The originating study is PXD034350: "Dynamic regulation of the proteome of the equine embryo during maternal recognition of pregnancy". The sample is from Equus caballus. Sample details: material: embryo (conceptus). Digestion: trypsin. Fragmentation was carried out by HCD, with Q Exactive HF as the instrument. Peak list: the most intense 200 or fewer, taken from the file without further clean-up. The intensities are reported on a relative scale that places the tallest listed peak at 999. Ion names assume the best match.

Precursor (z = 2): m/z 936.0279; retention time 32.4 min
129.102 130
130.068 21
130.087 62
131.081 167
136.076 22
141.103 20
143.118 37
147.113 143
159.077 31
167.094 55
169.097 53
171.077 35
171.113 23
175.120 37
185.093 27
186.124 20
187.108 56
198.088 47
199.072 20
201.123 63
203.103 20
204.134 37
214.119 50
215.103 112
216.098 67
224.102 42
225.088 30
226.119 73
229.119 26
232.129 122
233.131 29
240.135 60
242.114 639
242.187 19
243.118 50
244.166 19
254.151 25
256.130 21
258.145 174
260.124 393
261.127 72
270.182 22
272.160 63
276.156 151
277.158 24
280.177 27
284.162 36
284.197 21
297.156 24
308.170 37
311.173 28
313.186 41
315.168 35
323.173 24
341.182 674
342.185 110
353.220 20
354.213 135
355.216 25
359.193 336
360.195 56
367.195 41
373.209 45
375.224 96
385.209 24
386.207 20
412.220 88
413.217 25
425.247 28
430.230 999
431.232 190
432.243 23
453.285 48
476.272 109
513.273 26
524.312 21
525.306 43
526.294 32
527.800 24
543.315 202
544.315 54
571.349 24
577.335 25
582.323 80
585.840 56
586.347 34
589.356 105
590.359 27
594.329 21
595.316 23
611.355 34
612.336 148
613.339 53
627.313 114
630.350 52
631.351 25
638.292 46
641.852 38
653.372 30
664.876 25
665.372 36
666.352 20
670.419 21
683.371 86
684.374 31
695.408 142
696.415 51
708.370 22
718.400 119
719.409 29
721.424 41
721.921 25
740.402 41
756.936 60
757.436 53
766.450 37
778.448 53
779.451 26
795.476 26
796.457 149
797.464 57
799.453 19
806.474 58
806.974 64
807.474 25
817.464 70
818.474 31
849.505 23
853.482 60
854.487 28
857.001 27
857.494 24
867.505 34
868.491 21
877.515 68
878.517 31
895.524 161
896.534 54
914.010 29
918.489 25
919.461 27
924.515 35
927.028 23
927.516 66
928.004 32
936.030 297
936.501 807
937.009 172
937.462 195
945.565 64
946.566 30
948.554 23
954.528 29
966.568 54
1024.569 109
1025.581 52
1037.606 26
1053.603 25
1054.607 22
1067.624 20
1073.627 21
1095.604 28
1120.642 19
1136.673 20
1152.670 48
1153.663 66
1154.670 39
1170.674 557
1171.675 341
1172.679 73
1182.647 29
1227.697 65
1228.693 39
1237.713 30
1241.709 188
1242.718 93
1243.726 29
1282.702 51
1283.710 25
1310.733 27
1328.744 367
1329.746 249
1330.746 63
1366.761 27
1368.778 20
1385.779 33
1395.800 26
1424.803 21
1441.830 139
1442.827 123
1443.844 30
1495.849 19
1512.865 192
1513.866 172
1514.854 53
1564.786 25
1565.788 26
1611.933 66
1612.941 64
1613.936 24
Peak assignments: y1 147.113 | y2 276.156 | y3 375.224 | y4 476.272 | y5 589.356 | y6 718.400 | y7 817.464 | y8 945.565 | y9 1073.627 | y10 1170.674 | y10²⁺ 585.840 | y11 1241.709 | y12 1328.744 | y12²⁺ 664.876 | y13 1441.830 | y13²⁺ 721.424 | y14 1512.865 | y14²⁺ 756.936 | y15 1611.933 | y15²⁺ 806.474 | y16²⁺ 857.001 | b1 159.077 | b2 260.124 | b3 359.193 | b4 430.230 | b5 543.315 | b6 630.350 | b10²⁺ 527.800 | b11 1153.663 | b11²⁺ 577.335 | b12 1282.702 | b12²⁺ 641.852 | y1-H2O 129.102 | y1-NH3 130.087 | y2-H2O 258.145 | y5-H2O 571.349 | y7-H2O 799.453 | y10-H2O 1152.670 | y12-H2O 1310.733 | y13-NH3 1424.803 | y14-NH3 1495.849 | b2-H2O 242.114 | b3-H2O 341.182 | b4-H2O 412.220 | b5-H2O 525.306 | b6-H2O 612.336 | b7-H2O 683.371 | b14-NH3²⁺ 740.402 | a1 131.081 | a2 232.129 | p-H2O²⁺ 927.028 | p-NH3²⁺ 927.516 | p²⁺ 936.030 | AP-CO internal 141.103 | VA-CO internal 143.118 | AP internal 169.097 | VA internal 171.113 | TV internal 201.123 | PQ internal 226.119 | VE internal 229.119 | TVA-H2O internal 254.151 | SAP internal 256.130 | TVA internal 272.160 | VAL internal 284.197 | APQ internal 297.156 | PQK internal 354.213 | PQKV internal 453.285 | PQKVE internal 582.323 | PQKVEL internal 695.408 | a2 M+1 233.131 | b2-H2O M+1 243.118 | b2 M+1 261.127 | y2 M+1 277.158 | b3-H2O M+1 342.185 | PQK internal M+1 355.216 | b3 M+1 360.195 | b4 M+1 431.232 | b5 M+1 544.315 | y10²⁺ M+1 586.347 | y5 M+1 590.359 | b6-H2O M+1 613.339 | b6 M+1 631.351 | y12²⁺ M+1 665.372 | b7-H2O M+1 684.374 | PQKVEL internal M+1 696.415 | y6 M+1 719.409 | y13²⁺ M+1 721.921 | y14²⁺ M+1 757.436 | y15²⁺ M+1 806.974 | y15²⁺ M+2 807.474 | y7 M+1 818.474 | y8 M+1 946.566 | b11 M+1 1154.670 | y10 M+1 1171.675 | y10 M+2 1172.679 | y11 M+1 1242.718 | y11 M+2 1243.726 | b12 M+1 1283.710 | y12 M+1 1329.746 | y12 M+2 1330.746 | y13 M+1 1442.827 | y14 M+1 1513.866 | y15 M+1 1612.941 | y15 M+2 1613.936
What it could be:
1. (cam)-TTVALSAPQKVELTVEK (85%)
2. something unlisted (15%)
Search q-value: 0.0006
From protein: GM2 activator protein (GM2A, Q3S4D6)
Residues: 72-88
Taxon: Equus caballus
Neutral mass: 1870.041 Da
Order not fixed by the main ion series: none